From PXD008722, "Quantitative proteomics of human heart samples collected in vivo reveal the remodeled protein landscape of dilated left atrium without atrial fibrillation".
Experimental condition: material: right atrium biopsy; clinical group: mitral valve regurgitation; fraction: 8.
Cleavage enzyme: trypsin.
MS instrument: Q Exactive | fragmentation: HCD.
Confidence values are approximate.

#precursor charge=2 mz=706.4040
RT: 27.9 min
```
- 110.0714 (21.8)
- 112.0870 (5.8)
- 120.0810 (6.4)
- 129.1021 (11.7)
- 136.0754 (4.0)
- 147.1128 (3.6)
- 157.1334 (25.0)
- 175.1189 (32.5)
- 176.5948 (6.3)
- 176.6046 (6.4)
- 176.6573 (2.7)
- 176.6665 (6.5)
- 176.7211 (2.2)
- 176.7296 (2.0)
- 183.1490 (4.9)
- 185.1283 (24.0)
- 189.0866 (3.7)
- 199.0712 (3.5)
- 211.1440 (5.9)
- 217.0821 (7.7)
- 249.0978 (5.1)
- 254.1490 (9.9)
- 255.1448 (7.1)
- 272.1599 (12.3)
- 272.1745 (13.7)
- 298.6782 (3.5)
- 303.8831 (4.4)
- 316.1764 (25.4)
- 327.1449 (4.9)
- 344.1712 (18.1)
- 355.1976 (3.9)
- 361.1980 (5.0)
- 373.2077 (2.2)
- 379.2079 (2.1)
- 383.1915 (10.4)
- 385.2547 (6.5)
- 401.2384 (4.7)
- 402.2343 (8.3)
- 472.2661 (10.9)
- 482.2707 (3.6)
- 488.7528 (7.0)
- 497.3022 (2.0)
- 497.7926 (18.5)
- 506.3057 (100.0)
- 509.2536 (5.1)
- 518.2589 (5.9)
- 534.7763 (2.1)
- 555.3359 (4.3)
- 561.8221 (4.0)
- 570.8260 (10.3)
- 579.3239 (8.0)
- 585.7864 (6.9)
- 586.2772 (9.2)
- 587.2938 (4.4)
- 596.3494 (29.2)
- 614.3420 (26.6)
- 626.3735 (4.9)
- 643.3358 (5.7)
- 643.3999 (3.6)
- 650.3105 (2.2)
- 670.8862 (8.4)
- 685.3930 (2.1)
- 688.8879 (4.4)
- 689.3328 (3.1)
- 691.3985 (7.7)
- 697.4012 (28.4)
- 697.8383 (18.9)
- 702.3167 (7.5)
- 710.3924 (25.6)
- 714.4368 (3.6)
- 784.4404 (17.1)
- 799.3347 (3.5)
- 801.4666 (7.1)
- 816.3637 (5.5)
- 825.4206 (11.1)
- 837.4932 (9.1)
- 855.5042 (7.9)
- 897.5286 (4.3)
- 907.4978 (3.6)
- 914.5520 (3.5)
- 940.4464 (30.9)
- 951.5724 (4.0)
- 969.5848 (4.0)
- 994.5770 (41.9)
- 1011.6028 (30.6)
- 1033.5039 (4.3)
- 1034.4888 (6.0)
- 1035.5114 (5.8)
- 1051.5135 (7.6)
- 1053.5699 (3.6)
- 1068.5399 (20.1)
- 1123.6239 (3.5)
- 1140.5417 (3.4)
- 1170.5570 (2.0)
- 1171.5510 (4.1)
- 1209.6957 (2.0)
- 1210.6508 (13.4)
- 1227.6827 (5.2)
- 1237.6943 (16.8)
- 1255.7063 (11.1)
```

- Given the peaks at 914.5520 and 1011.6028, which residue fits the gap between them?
  The peaks are 97.0508 apart, matching proline (P) with residue mass 97.0528.

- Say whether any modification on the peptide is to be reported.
  No.

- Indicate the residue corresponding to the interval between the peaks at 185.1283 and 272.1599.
  Delta = 87.0316; match: serine (S) (residue mass 87.0320).

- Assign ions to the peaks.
  175.1189 y1 +R, 643.3999 y5, 714.4368 y6 +A, 801.4666 y7 +S, 401.2384 y7 2+, 914.5520 y8 +L, 1011.6028 y9 +P, 506.3057 y9 2+, 570.8260 y10 2+ +E, 1227.6827 y11 +S, 614.3420 y11 2+, 670.8862 y12 2+ +L, 185.1283 b2 +AL, 272.1599 b3 +S, 1237.6943 b12, 555.3359 y4-NH3, 626.3735 y5-NH3, 784.4404 y7-NH3, 897.5286 y8-NH3, 994.5770 y9-NH3, 497.3022 y9-H2O 2+, 497.7926 y9-NH3 2+, 1123.6239 y10-NH3, 561.8221 y10-H2O 2+, 1210.6508 y11-NH3, 254.1490 b3-H2O, 383.1915 b4-H2O, 157.1334 a2, 1209.6957 a12, 697.4012 p-H2O 2+, 183.1490 internal-PL-CO, 189.0866 internal-SE-CO, 199.0712 internal-SE-H2O, 211.1440 internal-PL, 217.0821 internal-SE, 112.0870 immonium R-NH3

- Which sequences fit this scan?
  {"ALSEPLSAAQLRR": "confident, 99%"}

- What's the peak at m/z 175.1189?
  The ion y1 gives the peak at m/z 175.1189; it corresponds to the last residue (R), charge 1+.

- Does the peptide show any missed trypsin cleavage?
  Yes; the enzyme missed 1, after R12.

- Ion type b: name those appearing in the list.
  b2, b3 and b12.

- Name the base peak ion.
  The peak at m/z 506.3057 belongs to y9 2+, i.e. the last 9 residues (PLSAAQLRR), charge 2+.